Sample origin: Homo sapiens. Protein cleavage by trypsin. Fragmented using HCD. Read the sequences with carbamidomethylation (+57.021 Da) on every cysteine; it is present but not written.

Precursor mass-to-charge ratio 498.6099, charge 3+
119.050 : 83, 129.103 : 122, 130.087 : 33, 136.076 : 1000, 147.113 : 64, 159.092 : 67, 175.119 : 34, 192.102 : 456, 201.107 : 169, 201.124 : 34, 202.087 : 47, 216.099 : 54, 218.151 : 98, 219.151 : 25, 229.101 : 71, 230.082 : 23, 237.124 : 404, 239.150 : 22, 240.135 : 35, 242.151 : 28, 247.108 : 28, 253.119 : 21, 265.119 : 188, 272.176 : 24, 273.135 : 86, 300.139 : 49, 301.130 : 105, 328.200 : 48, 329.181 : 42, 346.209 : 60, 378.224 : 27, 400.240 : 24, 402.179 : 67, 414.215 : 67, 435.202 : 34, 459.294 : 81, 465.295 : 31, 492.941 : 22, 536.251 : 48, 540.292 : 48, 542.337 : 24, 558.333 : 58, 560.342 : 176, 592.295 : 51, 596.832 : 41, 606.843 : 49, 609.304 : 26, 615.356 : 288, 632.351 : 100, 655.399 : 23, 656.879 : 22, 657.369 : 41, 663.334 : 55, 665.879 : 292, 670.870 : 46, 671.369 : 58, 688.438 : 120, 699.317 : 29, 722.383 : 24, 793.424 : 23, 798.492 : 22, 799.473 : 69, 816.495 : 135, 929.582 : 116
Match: YTNWIQKTIQAK 99%
Modifications: none
Chemical formula: C69H108N18O19
Precursor mass error: +2.7 ppm
Explained intensity: 71%
Cleavages seen: 11 of 11
Source protein: Kallikrein-6 (KLK6, Q92876)
Location: 233-244
Annotated peaks:
m/z 136.08: immonium Y
m/z 237.12: a2
m/z 665.88: y11^2
m/z 615.36: y10^2
m/z 265.12: b2
m/z 560.34: y5
m/z 816.50: y7
m/z 129.10: y1-H2O
m/z 688.44: y6
m/z 929.58: y8
m/z 301.13: NW internal
m/z 218.15: y2
m/z 273.14: NW-CO internal
m/z 459.29: y4
m/z 799.47: y7-NH3
m/z 159.09: immonium W
m/z 414.22: NWI internal
m/z 402.18: TNW internal
m/z 147.11: y1
m/z 346.21: y3
m/z 558.33: y9^2
m/z 216.10: TN internal
m/z 606.84: y10-NH3^2
m/z 328.20: y3-H2O
m/z 329.18: y3-NH3
m/z 657.37: y11-NH3^2
m/z 201.12: y2-NH3
m/z 130.09: y1-NH3
m/z 465.30: y8^2
m/z 242.15: IQ internal
m/z 247.11: b2-H2O
m/z 400.24: y7-NH3^2
m/z 542.34: y5-H2O
m/z 798.49: y7-H2O
m/z 656.88: y11-H2O^2